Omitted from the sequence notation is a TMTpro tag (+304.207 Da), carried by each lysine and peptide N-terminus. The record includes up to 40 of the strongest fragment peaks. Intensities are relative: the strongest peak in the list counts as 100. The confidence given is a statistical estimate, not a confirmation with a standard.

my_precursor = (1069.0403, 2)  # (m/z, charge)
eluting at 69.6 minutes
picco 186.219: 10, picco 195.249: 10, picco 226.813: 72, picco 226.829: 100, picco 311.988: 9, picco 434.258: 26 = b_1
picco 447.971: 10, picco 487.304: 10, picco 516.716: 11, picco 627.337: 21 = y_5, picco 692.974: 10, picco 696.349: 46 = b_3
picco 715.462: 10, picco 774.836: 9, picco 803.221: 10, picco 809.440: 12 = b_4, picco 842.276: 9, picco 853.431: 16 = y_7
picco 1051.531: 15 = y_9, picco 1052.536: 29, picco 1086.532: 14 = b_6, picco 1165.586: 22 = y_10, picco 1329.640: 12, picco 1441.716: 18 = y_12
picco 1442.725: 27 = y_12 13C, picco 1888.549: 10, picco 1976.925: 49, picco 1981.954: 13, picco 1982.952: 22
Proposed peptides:
1. EFDLYNPTPEHAMLR, confident, 99%
Monoisotopic mass: 2136.0635 Da | Error: +1.2 ppm | Explained intensity: 34% | Cleavages seen: 7 of 14 | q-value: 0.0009 | Measured neutral mass: 2136.066 Da | Order taken from the database: F2-D3, P7-T8, P9-E10, H11-R15

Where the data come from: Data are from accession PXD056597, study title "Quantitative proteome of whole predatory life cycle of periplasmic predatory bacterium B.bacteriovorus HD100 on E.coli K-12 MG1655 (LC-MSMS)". Species of origin: Bdellovibrio bacteriovorus HD100. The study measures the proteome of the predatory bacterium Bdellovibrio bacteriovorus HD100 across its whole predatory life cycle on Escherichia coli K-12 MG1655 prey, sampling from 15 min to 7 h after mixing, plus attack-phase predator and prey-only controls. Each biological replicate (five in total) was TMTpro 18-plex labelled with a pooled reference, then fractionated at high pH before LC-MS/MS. Conditions of this sample: strain: HD100 and K-12 MG1655; material: cell pellet; genotype: wild type; medium: Ca/HEPES buffer. Proteolytic enzyme: trypsin. Acquired on Orbitrap Fusion Lumos.